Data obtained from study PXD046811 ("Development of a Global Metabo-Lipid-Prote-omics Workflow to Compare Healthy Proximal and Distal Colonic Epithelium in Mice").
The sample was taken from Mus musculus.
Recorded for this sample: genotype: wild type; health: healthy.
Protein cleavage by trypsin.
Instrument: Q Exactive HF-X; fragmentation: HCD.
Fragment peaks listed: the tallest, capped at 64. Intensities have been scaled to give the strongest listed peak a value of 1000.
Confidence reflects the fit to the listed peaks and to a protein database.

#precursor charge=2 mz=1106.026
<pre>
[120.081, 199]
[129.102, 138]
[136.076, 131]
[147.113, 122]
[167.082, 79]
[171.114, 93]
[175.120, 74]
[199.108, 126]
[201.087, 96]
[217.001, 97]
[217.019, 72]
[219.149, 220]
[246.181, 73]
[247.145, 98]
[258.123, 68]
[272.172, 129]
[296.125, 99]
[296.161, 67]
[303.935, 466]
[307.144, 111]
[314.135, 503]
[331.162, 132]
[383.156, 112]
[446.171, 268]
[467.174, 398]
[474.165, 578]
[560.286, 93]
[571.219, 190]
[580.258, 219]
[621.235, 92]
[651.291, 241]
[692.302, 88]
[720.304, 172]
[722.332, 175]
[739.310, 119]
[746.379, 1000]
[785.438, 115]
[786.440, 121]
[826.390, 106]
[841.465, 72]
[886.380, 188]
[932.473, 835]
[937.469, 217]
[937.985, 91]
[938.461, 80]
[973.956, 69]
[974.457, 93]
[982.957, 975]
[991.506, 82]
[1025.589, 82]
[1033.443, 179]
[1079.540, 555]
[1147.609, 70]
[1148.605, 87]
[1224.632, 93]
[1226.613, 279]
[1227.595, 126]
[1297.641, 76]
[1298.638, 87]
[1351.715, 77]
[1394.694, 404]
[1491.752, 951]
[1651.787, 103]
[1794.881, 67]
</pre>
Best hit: FVPTDC[Carbamidomethyl]PPAFFPLAAIC[Carbamidomethyl]C[Carbamidomethyl]K
Estimated probability: 99%
Modifications: carbamidomethylation on C6, carbamidomethylation on C17 and carbamidomethylation on C18 | Explained intensity: 70% | Cleavages seen: 14 of 18 | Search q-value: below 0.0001 | Protein match: LIM domain kinase 2 (Limk2, O54785) | Location: 567-585 | Taxon: Mus musculus | Measured neutral mass: 2210.037 Da
Fragment annotation: 746.379 y13++ | 982.957 y17++ | 1491.752 y13 | 932.473 y8 | 474.165 internal PTDC[Carbamidomethyl] | 1079.540 y9 | 314.135 internal PTD | 1394.694 y12 | 467.174 y3 | 1226.613 y10 | 651.291 y5 | 219.149 a2 | 580.258 y4 | 120.081 immonium F | 571.219 internal PTDC[Carbamidomethyl]P | 722.332 y6 | 720.304 b6 | 129.102 y1-H2O | 199.108 internal PT | 147.113 y1 | 307.144 y2 | 826.390 y14++ | 1651.787 y14 | 296.125 internal PTD-H2O | 247.145 b2 | 974.457 y17-H2O++ M+1 | 171.114 internal PT-CO | 560.286 internal PPAFF | 1298.638 y11 M+1 | 1297.641 y11 | 973.956 y17-H2O++